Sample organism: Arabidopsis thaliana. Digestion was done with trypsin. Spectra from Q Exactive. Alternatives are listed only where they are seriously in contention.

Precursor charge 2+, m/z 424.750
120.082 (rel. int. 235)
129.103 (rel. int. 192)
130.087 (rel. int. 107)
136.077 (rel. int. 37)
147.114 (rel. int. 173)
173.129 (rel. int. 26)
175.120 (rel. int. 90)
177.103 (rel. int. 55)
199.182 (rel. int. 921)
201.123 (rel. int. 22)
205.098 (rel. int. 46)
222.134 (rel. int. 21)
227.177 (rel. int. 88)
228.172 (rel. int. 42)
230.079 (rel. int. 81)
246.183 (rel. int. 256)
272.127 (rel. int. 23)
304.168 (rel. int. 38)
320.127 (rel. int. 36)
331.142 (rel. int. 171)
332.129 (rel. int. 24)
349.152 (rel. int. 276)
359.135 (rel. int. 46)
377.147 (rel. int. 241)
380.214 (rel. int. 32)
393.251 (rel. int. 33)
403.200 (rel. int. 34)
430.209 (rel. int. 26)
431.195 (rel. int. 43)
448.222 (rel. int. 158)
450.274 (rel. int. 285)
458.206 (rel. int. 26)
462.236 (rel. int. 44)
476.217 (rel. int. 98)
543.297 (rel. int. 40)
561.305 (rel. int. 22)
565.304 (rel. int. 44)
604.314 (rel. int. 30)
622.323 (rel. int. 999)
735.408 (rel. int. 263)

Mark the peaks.
147.114 is y1 +K | 246.183 is y2 +V | 393.251 is y3 +F | 450.274 is y4 +G | 565.304 is y5 +D | 622.323 is y6 +G | 735.408 is y7 +I | 227.177 is b2 +LI | 129.103 is y1-H2O | 130.087 is y1-NH3 | 228.172 is y2-H2O | 604.314 is y6-H2O | 199.182 is a2 | 177.103 is internal GF-CO | 205.098 is internal GF | 230.079 is internal GDG | 304.168 is internal GFV | 320.127 is internal DGF | 377.147 is internal GDGF | 120.082 is immonium F

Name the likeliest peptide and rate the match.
{"LIGDGFVK": "almost certain"}

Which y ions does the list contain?
y1, y2, y3, y4, y5, y6 and y7.